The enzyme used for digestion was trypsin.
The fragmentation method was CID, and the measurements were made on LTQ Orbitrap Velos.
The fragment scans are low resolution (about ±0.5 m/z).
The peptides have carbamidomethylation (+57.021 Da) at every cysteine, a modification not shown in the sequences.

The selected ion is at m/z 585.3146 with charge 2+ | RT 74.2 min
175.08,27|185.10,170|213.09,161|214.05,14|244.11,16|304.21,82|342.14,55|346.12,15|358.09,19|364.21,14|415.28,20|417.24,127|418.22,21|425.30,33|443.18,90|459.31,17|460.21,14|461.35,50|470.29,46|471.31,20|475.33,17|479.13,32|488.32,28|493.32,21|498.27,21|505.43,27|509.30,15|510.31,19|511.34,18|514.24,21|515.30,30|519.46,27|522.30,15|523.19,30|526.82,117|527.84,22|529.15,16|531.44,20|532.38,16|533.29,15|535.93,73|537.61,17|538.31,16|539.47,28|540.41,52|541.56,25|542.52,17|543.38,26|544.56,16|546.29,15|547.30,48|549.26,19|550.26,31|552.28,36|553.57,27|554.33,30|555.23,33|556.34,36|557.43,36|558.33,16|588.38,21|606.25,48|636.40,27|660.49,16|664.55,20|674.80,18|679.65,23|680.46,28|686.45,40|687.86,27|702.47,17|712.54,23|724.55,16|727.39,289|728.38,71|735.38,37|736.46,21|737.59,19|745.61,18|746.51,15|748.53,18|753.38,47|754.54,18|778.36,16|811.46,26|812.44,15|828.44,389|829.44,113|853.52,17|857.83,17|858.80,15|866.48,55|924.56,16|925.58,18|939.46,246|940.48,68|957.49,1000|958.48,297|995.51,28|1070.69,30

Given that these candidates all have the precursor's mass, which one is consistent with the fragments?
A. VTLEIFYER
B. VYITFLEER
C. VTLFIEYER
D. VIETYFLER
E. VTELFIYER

VIETYFLER, choice D.

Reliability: 0.99
Ion assignments:
mz,ion
175.08,y1+
185.10,a2+
213.09,b2+
304.21,y2+
342.14,b3+
417.24,y3+
418.22,y3+ 13C
425.30,b4-H2O+
443.18,b4+
526.82,y8-H2O++
547.30,y4-NH3+
588.38,b5-H2O+
606.25,b5+
727.39,y5+
728.38,y5+ 13C
735.38,b6-H2O+
736.46,b6-H2O+ 13C
753.38,b6+
754.54,b6+ 13C
811.46,y6-NH3+
812.44,y6-NH3+ 13C
828.44,y6+
829.44,y6+ 13C
866.48,b7+
939.46,y7-H2O+
957.49,y7+
958.48,y7+ 13C
995.51,b8+
1070.69,y8+